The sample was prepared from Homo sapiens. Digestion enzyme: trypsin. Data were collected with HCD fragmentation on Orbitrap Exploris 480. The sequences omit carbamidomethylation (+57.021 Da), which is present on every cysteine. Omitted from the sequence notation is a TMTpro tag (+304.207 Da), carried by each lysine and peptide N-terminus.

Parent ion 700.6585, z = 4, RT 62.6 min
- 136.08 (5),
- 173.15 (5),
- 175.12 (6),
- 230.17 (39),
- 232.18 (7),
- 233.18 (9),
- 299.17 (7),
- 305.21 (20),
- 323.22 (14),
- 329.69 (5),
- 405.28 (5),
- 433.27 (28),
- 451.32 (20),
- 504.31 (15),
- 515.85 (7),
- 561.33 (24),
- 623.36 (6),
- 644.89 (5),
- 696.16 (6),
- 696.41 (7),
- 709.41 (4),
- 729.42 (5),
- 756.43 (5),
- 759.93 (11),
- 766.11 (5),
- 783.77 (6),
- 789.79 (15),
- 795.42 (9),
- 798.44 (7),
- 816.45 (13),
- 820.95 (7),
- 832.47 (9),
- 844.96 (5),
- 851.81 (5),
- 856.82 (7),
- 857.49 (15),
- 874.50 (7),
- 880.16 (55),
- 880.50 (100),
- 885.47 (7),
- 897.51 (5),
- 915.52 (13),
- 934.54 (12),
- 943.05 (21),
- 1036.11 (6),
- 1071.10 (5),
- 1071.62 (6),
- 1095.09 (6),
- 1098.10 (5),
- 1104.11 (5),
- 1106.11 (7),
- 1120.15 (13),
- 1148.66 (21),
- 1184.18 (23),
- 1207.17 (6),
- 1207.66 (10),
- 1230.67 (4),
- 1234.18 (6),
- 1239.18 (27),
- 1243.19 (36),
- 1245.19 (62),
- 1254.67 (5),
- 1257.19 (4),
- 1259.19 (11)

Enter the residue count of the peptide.
17 residues.

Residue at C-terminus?
That is lysine (K).

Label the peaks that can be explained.
433.27 b1; 561.33 b3; 1184.18 y16++; 1148.66 y15++; 943.05 y10++; 451.32 y1; 305.21 cleaved tag; 504.31 b2; 789.79 y16+++; 1120.15 y14++; 915.52 b7; 816.45 b6; 934.54 y10-NH3++; 759.93 y7++; 885.47 b14++; 515.85 y3++; 798.44 b6-H2O; 696.41 prec-NH3++++; 820.95 b13++; 783.77 b16+++; 1036.11 y12++; 696.16 prec-H2O++++; 1071.62 y13++; 405.28 a1; 766.11 y15+++; 897.51 b7-H2O; 729.42 b5; 644.89 y5++; 756.43 b12++; 709.41 y6++

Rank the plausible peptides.
* QAGPASVPLRTEEEFKK: 99%